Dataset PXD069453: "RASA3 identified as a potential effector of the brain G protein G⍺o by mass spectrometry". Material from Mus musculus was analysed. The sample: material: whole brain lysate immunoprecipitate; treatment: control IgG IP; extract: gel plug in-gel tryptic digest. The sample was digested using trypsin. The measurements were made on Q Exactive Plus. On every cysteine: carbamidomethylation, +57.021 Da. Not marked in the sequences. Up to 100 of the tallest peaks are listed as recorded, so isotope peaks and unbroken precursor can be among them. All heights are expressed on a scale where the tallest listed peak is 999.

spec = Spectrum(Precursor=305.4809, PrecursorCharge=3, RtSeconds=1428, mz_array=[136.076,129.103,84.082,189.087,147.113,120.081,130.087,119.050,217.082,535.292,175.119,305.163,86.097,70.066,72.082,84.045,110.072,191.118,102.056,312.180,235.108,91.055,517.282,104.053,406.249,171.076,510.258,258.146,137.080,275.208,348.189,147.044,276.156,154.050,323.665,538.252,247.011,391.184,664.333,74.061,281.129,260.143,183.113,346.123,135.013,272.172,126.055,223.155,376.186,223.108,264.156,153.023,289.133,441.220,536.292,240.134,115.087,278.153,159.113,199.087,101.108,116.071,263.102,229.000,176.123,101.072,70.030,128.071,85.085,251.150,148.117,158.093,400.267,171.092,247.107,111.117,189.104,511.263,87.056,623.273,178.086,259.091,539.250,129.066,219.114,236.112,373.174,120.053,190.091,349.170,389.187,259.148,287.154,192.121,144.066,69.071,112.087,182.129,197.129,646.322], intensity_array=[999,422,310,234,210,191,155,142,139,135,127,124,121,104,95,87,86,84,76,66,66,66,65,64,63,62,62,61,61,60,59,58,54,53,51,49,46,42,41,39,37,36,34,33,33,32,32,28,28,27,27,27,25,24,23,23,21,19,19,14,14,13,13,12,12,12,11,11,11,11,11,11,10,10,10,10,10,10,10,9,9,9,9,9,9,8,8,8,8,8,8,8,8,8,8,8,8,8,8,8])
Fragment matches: 147.113 (y1 +K); 74.061 (y1 2+); 275.208 (y2 +K); 406.249 (y3 +M); 535.292 (y4 +E); 664.333 (y5 +E); 376.186 (y6 2+ +S); 129.103 (y1-H2O); 130.087 (y1-NH3); 517.282 (y4-H2O); 646.322 (y5-H2O); 323.665 (y5-H2O 2+); 223.108 (a2); 346.123 (internal SEE); 389.187 (internal EMK); 84.045 (imm E-H2O); 84.082 (imm K-NH3); 101.108 (imm K); 102.056 (imm E); 104.053 (imm M); 136.076 (imm Y); 85.085 (imm K-NH3 M+1); 137.080 (imm Y M+1); 148.117 (y1 M+1); 536.292 (y4 M+1)
Likeliest peptide: YSEEMKK
ID confidence: firm, 99%
Formula: C39H63N9O14S | Monoisotopic mass: 913.4215 Da | Bond coverage: 6 of 6 | Source protein: Transcriptional activator protein Pur-alpha (Pura, P42669) | Protein positions: 273-279 | Taxon: Mus musculus | Neutral mass: 913.421 Da